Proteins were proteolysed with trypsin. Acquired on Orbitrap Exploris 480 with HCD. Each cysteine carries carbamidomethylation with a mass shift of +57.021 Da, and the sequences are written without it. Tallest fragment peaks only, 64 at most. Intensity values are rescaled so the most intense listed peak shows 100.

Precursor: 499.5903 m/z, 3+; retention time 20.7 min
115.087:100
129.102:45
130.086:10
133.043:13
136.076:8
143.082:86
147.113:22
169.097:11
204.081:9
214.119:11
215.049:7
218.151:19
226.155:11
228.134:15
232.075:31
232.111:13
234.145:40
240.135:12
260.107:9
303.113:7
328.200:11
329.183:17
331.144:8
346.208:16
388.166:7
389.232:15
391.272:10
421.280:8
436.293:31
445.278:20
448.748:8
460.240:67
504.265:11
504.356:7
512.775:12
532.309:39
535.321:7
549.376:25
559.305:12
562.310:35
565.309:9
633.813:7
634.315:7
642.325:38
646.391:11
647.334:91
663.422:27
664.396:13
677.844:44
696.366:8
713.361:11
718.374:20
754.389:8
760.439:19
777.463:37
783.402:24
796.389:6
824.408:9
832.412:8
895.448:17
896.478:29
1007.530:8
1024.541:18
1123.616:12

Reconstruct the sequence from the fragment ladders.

Neutral mass 1495.749 Da (precursor m/z 499.5903, 3+).

We read the y series from the C-terminus, starting from water plus a proton (19.018):
y1 147.113: +128.095 = K
y2 234.145: +87.032 = S
y4 460.240: +226.095 = a gap that may be E + P (this step gives no order)
y5 559.305: +99.065 = V
y6 696.366: +137.061 = H
y7 783.402: +87.036 = S
y8 896.478: +113.076 = L/I
y9 1024.541: +128.063 = Q
y10 1123.616: +99.075 = V
Between the last y ion and the whole peptide (MH+): 373.14 = residues left unassigned

b ladder from the N-terminus, baseline proton = 1.007:
b2 143.082: +142.075 = a mass that would fit A + A
b3 214.119: +71.037 = A

From b 214.119, y 1123.616 and the neutral mass: 160.03 = C(+57.02)

From these steps alone: [142.075 Da]ACVQLSHV[226.095 Da]SK. Mass does not tell L from I, so L stands for either.

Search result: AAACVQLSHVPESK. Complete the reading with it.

The gap of 142.075 is AA, calculated 142.074.
The gap of 226.095 is PE, calculated 226.095.
The whole peptide comes to 1495.745 Da, against 1495.749 measured.

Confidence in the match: 99%
Interpreted peaks:
115.087	a2+
143.082	b2+
460.240	y4+
129.102	y1-H2O+
677.844	y12++
234.145	y2+
642.325	y11++
562.310	y10++
232.075	internal AC
896.478	y8+
783.402	y7+
147.113	y1+
1024.541	y9+
329.183	internal QLS
228.134	internal VQ
133.043	immonium C(cam)
232.111	internal CV-CO
559.305	y5+
512.775	y9++
1123.616	y10+
214.119	b3+
504.265	y9-NH3++
713.361	y13++
130.086	y1-NH3+
204.081	internal AC-CO
260.107	internal CV
696.366	y6+
448.748	y8++
331.144	internal ACV
634.315	y11-NH3++ isotope
633.813	y11-NH3++
388.166	internal CVQ
303.113	internal AAC
Probable second peptide in the scan: KPPLLNNADSVQAK [z=3] - y2+ 218.151, b2+ 226.155, y3+ 346.208, b4+ 436.293, y4+ 445.278, y5+ 532.309, b5+ 549.376, y6+ 647.334, b6+ 663.422, y7+ 718.374, b7+ 777.463, y8+ 832.412